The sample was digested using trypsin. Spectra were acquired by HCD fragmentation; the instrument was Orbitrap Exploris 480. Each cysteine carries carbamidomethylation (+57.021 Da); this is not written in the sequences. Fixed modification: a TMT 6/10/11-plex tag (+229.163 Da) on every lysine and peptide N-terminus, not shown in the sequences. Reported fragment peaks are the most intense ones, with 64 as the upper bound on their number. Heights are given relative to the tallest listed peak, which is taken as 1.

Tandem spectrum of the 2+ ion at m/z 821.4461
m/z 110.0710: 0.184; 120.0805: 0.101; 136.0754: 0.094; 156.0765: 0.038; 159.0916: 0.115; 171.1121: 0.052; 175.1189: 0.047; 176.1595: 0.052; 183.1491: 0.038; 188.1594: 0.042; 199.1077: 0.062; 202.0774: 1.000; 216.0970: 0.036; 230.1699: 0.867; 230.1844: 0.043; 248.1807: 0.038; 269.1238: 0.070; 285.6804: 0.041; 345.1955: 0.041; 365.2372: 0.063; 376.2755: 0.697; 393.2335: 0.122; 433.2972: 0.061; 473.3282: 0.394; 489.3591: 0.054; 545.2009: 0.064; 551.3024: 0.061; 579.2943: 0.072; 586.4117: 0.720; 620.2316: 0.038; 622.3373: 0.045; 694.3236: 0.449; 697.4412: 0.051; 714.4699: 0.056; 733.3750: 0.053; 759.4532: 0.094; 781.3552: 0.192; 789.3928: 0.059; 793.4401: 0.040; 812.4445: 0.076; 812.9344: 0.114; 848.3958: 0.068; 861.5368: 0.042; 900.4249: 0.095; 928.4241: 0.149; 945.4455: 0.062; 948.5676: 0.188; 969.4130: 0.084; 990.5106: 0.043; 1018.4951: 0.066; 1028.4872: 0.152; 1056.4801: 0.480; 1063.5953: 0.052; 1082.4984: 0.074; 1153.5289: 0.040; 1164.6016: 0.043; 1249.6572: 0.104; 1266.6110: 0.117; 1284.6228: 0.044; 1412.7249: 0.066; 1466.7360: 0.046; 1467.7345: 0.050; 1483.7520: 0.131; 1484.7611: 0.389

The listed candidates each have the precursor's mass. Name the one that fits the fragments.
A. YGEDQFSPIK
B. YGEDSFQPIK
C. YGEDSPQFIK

Select B (YGEDSFQPIK). Count the b and y ions that match: 12 for A, 16 for B and 12 for C.

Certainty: 0.99
Labelled peaks:
| m/z | ion |
|---|---|
| 376.2755 | y1 |
| 489.3591 | y2 |
| 586.4117 | y3 |
| 714.4699 | y4 |
| 861.5368 | y5 |
| 948.5676 | y6 |
| 1063.5953 | y7 |
| 1249.6572 | y9 |
| 393.2335 | b1 |
| 579.2943 | b3 |
| 694.3236 | b4 |
| 781.3552 | b5 |
| 928.4241 | b6 |
| 1056.4801 | b7 |
| 1153.5289 | b8 |
| 1266.6110 | b9 |
| 697.4412 | y4-NH3 |
| 365.2372 | a1 |
| 551.3024 | a3 |
| 900.4249 | a6 |
| 1028.4872 | a7 |
| 812.4445 | prec-H2O(2+) |
| 812.9344 | prec-NH3(2+) |
| 120.0805 | F immonium |
| 136.0754 | Y immonium |
| 230.1699 | cleaved tag |